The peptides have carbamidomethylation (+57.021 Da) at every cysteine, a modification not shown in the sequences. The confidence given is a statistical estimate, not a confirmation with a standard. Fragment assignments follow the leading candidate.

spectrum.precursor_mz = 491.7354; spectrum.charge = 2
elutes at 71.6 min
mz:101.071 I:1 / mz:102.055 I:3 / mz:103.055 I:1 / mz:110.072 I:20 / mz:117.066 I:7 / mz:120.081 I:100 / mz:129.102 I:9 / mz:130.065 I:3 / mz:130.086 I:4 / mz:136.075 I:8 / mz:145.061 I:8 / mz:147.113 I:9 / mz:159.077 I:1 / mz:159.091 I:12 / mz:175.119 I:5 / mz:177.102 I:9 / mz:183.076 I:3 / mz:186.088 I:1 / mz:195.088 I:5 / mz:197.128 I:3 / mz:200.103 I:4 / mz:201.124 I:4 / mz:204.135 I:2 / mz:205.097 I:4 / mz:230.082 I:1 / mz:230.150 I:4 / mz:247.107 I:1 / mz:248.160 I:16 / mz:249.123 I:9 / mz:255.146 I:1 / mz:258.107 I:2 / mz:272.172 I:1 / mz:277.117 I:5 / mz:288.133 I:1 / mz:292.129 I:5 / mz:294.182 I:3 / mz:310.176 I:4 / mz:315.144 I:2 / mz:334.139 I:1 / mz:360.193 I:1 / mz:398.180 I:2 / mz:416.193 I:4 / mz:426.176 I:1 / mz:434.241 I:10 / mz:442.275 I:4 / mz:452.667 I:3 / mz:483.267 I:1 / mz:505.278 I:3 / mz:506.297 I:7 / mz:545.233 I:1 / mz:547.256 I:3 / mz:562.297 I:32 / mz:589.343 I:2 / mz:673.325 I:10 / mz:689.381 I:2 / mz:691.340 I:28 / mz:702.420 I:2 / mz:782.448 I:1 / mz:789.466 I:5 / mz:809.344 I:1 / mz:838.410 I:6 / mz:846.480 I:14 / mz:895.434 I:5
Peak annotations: nothing assigned
Sequences that fit: unidentified
Observed mass: 981.456 Da

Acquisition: Enzyme: trypsin. Spectrometer: Q Exactive.